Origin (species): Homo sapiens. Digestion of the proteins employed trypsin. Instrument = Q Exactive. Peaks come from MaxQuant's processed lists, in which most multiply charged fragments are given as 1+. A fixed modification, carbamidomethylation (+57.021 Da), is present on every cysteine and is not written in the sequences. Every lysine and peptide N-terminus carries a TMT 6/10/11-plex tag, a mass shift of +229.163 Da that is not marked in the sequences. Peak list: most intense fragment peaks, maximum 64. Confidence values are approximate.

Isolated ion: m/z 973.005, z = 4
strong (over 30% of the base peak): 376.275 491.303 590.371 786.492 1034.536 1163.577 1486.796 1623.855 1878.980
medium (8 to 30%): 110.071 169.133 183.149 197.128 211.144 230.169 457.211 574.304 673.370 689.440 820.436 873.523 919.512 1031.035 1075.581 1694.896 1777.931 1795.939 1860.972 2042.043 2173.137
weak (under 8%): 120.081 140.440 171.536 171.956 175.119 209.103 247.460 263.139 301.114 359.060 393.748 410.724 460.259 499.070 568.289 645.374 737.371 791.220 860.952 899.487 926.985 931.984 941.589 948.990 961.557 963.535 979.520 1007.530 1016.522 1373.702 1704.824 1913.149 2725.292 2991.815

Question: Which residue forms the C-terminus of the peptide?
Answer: The residue is lysine (K).

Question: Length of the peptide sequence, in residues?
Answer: Length: 31 residues.

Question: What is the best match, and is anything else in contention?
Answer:
1. TENVFVDEPLIHATTYIPLMDNADSSPVVDK [secure]

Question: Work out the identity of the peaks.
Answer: {"y1": 376.275, "y2": 491.303, "y3": 590.371, "y4": 689.440, "y5": 786.492, "y5^2": 393.748, "y6": 873.523, "y8": 1075.581, "b2": 460.259, "b3": 574.304, "b4": 673.370, "b5": 820.436, "b6": 919.512, "b7": 1034.536, "b8": 1163.577, "b10": 1373.702, "b11": 1486.796, "b12": 1623.855, "b13": 1694.896, "b14": 1795.939, "b15^2": 948.990, "b17": 2173.137, "b7-H2O": 1016.522, "b14-H2O": 1777.931, "b15-H2O": 1878.980, "b16-H2O": 2042.043, "a4": 645.374, "PV-CO internal": 169.133, "PL-CO internal": 183.149, "PV internal": 197.128, "HA internal": 209.103, "PL internal": 211.144, "DNA internal": 301.114, "PLMD internal": 457.211, "immonium H": 110.071, "immonium F": 120.081, "intact tag": 230.169}

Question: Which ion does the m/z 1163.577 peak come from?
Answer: At m/z 1163.577 the ion is b8, which denotes the first 8 residues (TENVFVDE), charge 1+.

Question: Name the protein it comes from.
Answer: Kinectin (KTN1, Q86UP2), residues 218 to 248.